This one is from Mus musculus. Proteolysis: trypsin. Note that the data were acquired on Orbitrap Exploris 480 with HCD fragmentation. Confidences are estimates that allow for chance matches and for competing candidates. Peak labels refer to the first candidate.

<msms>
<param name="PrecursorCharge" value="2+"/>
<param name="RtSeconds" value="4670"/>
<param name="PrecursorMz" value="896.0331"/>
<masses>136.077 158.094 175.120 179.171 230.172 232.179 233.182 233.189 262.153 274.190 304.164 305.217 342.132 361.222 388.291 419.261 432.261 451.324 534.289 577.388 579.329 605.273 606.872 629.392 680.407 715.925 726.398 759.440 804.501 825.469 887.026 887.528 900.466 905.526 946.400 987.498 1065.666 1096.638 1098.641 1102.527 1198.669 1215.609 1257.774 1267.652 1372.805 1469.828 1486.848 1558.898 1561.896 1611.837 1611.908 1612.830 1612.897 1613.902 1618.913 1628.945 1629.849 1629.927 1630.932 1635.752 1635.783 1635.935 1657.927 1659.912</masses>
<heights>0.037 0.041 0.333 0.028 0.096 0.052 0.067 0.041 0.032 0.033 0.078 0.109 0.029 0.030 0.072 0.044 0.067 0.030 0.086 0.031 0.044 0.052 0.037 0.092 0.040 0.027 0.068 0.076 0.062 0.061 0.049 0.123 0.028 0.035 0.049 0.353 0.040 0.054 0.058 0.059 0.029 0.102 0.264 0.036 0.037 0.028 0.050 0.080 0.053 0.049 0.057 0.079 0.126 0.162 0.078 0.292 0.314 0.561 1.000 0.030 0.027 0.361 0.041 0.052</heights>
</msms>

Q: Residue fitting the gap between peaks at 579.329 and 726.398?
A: The observed gap, 147.069, agrees with the residue mass of phenylalanine (F), 147.068.

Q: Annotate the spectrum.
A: y1 175.120, y8 1257.774, tag ion 305.217, y8++ 629.392, b2 534.289, b8++ 759.440, y6 726.398, y4 432.261, y7 825.469, parent-H2O++ 887.026, y5 579.329, b1 419.261, y1-NH3 158.094, b6++ 680.407, b4 1065.666, b5++ 606.872, y9 1372.805, y2 274.190, y3 361.222, b7++ 715.925

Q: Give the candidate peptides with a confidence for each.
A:
* (tmtpro)-NDK(tmtpro)VFFASVR, confident, 99%

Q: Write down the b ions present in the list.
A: b1, b2, b4, b5, b6, b7 and b8.